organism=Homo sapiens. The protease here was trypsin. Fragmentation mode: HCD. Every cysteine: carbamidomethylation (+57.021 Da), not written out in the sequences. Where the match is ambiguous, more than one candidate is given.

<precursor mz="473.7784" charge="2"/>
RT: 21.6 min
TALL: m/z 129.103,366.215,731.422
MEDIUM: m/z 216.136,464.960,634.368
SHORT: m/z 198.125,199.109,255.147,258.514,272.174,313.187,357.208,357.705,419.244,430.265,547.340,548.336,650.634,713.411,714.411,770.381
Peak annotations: 272.174 (y2 +PR) | 419.244 (y3 +F) | 547.340 (y4 +K) | 634.368 (y5 +S) | 731.422 (y6 +P) | 366.215 (y6^2) | 430.265 (y7^2 +K) | 216.136 (b2 +SK) | 313.187 (b3 +P) | 255.147 (y2-17) | 713.411 (y6-18) | 357.208 (y6-18^2) | 357.705 (y6-17^2) | 198.125 (b2-18) | 199.109 (b2-17)
Suggested sequence: SKPSKFPR [0.99]
PTMs: none; Formula: C43H71N13O11; Theoretical neutral mass: 945.5396 Da; Precursor error: +2.8 ppm; Share of listed intensity explained: 72%; Cleavages seen: 6 of 7; Source protein: Cathepsin O (CTSO, P43234); Position in protein: 87-94; Species: Homo sapiens; Residues the ladder does not order: P7-R8